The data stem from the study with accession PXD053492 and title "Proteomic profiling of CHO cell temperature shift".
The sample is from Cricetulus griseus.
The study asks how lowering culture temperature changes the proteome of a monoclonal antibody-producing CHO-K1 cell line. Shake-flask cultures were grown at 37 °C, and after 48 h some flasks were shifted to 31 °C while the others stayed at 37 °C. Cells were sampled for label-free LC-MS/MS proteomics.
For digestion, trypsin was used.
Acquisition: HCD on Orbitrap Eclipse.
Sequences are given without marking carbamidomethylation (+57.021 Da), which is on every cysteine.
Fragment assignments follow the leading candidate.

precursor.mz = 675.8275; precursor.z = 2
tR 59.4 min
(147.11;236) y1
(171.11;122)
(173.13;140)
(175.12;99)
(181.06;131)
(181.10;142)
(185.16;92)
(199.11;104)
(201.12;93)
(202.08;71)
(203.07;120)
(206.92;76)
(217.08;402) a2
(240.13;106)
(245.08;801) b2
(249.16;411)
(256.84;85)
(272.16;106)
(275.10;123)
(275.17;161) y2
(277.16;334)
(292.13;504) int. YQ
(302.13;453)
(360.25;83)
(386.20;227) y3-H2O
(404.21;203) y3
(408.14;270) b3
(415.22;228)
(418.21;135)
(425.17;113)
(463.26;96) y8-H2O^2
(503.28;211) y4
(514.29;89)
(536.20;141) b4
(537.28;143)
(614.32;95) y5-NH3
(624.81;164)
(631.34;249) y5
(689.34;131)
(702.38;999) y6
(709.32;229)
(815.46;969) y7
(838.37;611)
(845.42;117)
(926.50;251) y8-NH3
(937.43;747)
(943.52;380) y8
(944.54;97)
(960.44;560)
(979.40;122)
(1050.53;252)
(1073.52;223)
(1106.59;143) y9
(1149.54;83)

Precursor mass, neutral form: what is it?
The neutral mass is 1349.640 Da, from (m/z − 1.00728) × 2.

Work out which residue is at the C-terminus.
Lysine, symbol K.

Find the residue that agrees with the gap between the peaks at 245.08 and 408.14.
The gap amounts to 163.06; the matching residue is tyrosine (Y) at residue mass 163.06.

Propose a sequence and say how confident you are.
DEYQLAQVEQK
Reliability: secure
Could also be: nothing close

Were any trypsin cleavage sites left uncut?
Missed cleavages: none.